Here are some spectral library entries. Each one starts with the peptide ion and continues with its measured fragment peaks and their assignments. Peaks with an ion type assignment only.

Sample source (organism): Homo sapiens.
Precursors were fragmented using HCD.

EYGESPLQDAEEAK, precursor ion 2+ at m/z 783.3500
129.103[7] "y1-H2O"
130.087[4] "y1-NH3"
136.076[4] "imm(Y)"
147.113[6] "y1"
183.150[4] "int PL-CO"
187.072[36] "int GE"
211.145[5] "int PL"
217.083[3] "int ES"
218.150[7] "y2"
256.093[6] "int GES-H2O"
265.118[50] "a2"
274.105[26] "int GES"
275.103[23] "b2-H2O"
293.112[7] "b2"
332.125[3] "b3-H2O"
339.204[5] "int PLQ"
347.193[4] "y3"
350.137[5] "b3"
476.236[8] "y4"
500.755[25] "y9^2"
544.268[19] "y10^2"
547.271[16] "y5"
654.309[5] "int PLQDAE"
662.296[26] "y6"
790.355[19] "y7"
903.451[14] "y8"
1000.499[100] "y9"
1087.532[59] "y10"
1273.592[23] "y12"
Probability correct: 0.90